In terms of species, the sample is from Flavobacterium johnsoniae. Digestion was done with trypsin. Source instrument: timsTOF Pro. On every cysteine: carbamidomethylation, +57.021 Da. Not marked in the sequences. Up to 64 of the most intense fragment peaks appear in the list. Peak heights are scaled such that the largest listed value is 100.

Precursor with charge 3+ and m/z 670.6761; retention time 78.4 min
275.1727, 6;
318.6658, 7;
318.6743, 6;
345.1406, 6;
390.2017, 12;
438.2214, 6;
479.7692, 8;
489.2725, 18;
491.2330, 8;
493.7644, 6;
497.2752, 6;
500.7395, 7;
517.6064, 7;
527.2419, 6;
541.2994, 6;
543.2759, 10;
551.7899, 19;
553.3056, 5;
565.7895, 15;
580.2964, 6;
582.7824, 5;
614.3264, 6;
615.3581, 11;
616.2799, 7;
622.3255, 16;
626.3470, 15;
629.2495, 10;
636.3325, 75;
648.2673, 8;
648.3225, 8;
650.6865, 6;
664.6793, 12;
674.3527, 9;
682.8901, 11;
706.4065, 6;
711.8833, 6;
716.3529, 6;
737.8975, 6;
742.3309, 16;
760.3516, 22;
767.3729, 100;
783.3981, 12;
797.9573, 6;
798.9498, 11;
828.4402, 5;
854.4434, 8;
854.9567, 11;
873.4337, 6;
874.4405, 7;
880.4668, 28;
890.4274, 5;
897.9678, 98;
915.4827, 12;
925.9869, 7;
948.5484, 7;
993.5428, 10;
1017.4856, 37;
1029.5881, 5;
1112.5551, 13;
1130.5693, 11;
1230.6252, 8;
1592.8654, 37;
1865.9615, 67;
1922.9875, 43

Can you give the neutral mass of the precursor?
2009.006 Da, where the mass equals 3 times (m/z − 1.00728).

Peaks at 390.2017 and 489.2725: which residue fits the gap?
Measured gap 99.0708 versus residue mass 99.0684: a match to valine (V).

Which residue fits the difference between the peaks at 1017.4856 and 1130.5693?
Between the peaks lies a gap of 113.0837, matching leucine or isoleucine (L/I), for which the residue mass is 113.0841.

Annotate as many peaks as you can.
275.1727 y3 | 390.2017 y4 | 489.2725 y5 | 636.3325 y6 | 318.6743 y6++ | 767.3729 y7 | 880.4668 y8 | 993.5428 y9 | 497.2752 y9++ | 1592.8654 y14 | 854.4434 y15++ | 897.9678 y16++ | 1865.9615 y17 | 1922.9875 y18 | 760.3516 b8 | 1017.4856 b10 | 1130.5693 b11 | 565.7895 b11++ | 622.3255 b12++ | 737.8975 y13-NH3++ | 629.2495 b7-H2O | 742.3309 b8-H2O | 500.7395 b10-NH3++ | 1112.5551 b11-H2O | 664.6793 parent-H2O+++ | 345.1406 internal-DTQ

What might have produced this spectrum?
SGASDTQIKELLMFVDGAK
Confidence in the match: firm, 99%
Runners-up: -

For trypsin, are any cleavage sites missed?
Cleavage was missed after K9, for a total of 1.